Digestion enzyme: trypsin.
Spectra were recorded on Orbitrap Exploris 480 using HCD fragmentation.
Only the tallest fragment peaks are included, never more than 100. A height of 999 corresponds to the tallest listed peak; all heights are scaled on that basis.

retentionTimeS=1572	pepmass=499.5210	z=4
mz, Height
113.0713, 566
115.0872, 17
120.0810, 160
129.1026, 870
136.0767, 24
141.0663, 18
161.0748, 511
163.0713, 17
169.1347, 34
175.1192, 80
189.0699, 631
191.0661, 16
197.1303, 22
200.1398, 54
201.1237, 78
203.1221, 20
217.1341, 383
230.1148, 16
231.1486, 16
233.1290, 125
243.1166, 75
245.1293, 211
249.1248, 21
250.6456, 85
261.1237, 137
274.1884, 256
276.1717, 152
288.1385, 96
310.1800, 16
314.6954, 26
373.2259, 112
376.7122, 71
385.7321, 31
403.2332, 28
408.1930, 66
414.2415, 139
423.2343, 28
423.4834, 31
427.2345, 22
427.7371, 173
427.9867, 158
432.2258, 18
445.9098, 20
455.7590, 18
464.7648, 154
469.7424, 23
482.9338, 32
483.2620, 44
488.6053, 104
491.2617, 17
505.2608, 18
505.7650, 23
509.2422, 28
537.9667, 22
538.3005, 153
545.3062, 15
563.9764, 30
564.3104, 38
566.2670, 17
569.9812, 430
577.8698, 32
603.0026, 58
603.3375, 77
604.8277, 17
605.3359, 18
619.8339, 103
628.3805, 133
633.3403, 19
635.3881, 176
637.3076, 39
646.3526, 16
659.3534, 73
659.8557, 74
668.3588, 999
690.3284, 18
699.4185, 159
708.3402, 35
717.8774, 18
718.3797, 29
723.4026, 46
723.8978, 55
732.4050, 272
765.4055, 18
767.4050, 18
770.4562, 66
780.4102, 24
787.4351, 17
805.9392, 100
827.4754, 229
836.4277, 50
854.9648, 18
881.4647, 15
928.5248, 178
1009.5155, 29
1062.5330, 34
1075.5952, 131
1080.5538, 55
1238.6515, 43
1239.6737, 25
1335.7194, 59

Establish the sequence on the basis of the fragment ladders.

The precursor appears at m/z 499.5210 with charge 4+; its neutral mass is 1994.055 Da.

The y-ion series, read from the C-terminus, with a start of 19.018 (water plus a proton):
y1 175.1192: +156.1014 = R
y2 274.1884: +99.0692 = V
y3 403.2332: +129.0448 = E
y5 628.3805: +225.1473 = a gap that could be K + P
y6 699.4185: +71.0380 = A
y7 770.4562: +71.0377 = A
y8 827.4754: +57.0192 = G
y9 928.5248: +101.0494 = T
y10 1075.5952: +147.0704 = F
y11 1238.6515: +163.0563 = Y
y12 1335.7194: +97.0679 = P
Subtract the last y ion from the whole peptide (MH+): 659.34 = an unresolved gap

b series read N-terminus first; origin at a proton (1.007):
b2 189.0699: +188.0626 = a gap that could be G + M, or S + T
b3 288.1385: +99.0686 = V

b 288.1385 plus y 1335.7194 differs from the neutral mass plus two protons by 372.21 = an unresolved gap

Together the steps give [188.0626]V[372.21]PYFTGAA[225.1473]EVR, with each open stretch written as its mass.

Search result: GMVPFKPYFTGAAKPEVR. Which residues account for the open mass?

The gap of 188.0626 is GM, calculated 188.062.
The gap of 372.21 is PFK, calculated 372.216.
The gap of 225.1473 is KP, calculated 225.148.
Calculated mass 1994.045 Da; observed 1994.055 Da.

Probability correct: 99%
Assignments: 120.0810 (imm(F)), 136.0767 (imm(Y)), 161.0748 (a2), 169.1347 (internal-VP-28), 175.1192 (y1), 189.0699 (b2), 197.1303 (internal-VP), 200.1398 (internal-AK), 217.1341 (internal-PF-28), 230.1148 (internal-TGA), 233.1290 (internal-PY-28), 245.1293 (internal-PF), 249.1248 (internal-FT), 250.6456 (y4(2+)), 261.1237 (internal-PY), 274.1884 (y2), 276.1717 (internal-FK), 288.1385 (b3), 310.1800 (y9(3+)), 314.6954 (y5(2+)), 373.2259 (internal-PFK), 385.7321 (y7(2+)), 403.2332 (y3), 408.1930 (internal-PYF), 414.2415 (y8(2+)), 427.7371 (y15(4+)), 427.9867 (y15(4+) iso1), 445.9098 (y12(3+)), 455.7590 (y9-18(2+)), 464.7648 (y9(2+)), 483.2620 (y4-17), 488.6053 (y13(3+)), 509.2422 (internal-PYFT), 538.3005 (y10(2+)), 566.2670 (internal-PYFTG), 569.9812 (y15(3+)), 603.0026 (y16(3+)), 603.3375 (y16(3+) iso1), 619.8339 (y11(2+)), 628.3805 (y5), 633.3403 (internal-PFKPY), 659.3534 (y12-18(2+)), 659.8557 (y12-18(2+) iso1), 668.3588 (y12(2+)), 699.4185 (y6), 723.4026 (y13-18(2+)), 723.8978 (y13-17(2+)), 732.4050 (y13(2+)), 770.4562 (y7), 780.4102 (internal-PFKPYF), 805.9392 (y14(2+)), 827.4754 (y8), 928.5248 (y9), 1075.5952 (y10), 1238.6515 (y11), 1335.7194 (y12)